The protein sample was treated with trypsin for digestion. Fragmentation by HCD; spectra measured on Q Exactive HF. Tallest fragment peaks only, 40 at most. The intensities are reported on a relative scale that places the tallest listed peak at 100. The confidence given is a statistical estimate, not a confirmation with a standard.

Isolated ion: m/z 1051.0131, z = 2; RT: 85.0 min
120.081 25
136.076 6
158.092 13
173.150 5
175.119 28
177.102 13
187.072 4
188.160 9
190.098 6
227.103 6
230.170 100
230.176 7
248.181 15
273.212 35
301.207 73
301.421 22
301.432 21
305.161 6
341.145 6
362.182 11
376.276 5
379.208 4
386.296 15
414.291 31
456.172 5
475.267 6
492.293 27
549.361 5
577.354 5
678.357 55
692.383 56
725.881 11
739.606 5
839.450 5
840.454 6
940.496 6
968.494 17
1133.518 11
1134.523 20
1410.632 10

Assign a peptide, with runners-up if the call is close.
[TMT6plex]-ALYDFEPENDGELGFR
Probability: 0.99

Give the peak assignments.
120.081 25 F immonium
136.076 6 Y immonium
158.092 13 y1-NH3
173.150 5 none
175.119 28 y1
177.102 13 none
187.072 4 internal GE
188.160 9 none
190.098 6 none
227.103 6 internal EP
230.170 100 cleaved tag
230.176 7 none
248.181 15 none
273.212 35 a1
301.207 73 b1
301.421 22 none
301.432 21 none
305.161 6 y2-NH3
341.145 6 internal PEN
362.182 11 y3-NH3
376.276 5 none
379.208 4 y3
386.296 15 a2
414.291 31 b2
456.172 5 internal PEND
475.267 6 y4-NH3
492.293 27 y4
549.361 5 a3
577.354 5 b3
678.357 55 y6
692.383 56 b4
725.881 11 none
739.606 5 none
839.450 5 b5
840.454 6 none
940.496 6 a6
968.494 17 b6
1133.518 11 y10
1134.523 20 none
1410.632 10 none

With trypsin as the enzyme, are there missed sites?
Count: 0.